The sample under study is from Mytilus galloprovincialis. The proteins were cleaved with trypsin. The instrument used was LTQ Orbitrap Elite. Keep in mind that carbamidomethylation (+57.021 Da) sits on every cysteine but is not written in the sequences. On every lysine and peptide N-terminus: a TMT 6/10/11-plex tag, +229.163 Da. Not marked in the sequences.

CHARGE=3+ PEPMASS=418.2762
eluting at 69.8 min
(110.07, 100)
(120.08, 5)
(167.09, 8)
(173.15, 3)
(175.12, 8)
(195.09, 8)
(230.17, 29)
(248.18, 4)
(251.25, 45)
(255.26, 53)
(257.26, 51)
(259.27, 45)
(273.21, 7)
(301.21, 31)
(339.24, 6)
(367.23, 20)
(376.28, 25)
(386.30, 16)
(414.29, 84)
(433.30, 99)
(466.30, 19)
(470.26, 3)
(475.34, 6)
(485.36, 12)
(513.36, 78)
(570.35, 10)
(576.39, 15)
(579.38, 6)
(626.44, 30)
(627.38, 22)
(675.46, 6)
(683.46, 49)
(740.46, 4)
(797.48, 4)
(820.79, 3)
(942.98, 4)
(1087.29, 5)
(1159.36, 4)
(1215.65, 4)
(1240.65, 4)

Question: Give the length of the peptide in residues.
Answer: It contains 8 residues.

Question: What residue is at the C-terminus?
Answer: It is lysine (K).

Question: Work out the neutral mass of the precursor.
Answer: Evaluating 3 × (m/z − 1.00728) gives 1251.807 Da.

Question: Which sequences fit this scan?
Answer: AIVLGHGK
Assignment confidence: confident

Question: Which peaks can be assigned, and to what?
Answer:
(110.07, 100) immonium H
(120.08, 5) ?
(167.09, 8) int GH-28
(173.15, 3) ?
(175.12, 8) ?
(195.09, 8) int GH
(230.17, 29) tag ion
(248.18, 4) ?
(251.25, 45) ?
(255.26, 53) ?
(257.26, 51) ?
(259.27, 45) ?
(273.21, 7) a_1
(301.21, 31) b_1
(339.24, 6) ?
(367.23, 20) ?
(376.28, 25) y_1
(386.30, 16) a_2
(414.29, 84) b_2
(433.30, 99) y_2
(466.30, 19) ?
(470.26, 3) ?
(475.34, 6) ?
(485.36, 12) a_3
(513.36, 78) b_3
(570.35, 10) y_3
(576.39, 15) ?
(579.38, 6) ?
(626.44, 30) b_4
(627.38, 22) y_4
(675.46, 6) ?
(683.46, 49) b_5
(740.46, 4) y_5
(797.48, 4) ?
(820.79, 3) ?
(942.98, 4) ?
(1087.29, 5) ?
(1159.36, 4) ?
(1215.65, 4) ?
(1240.65, 4) ?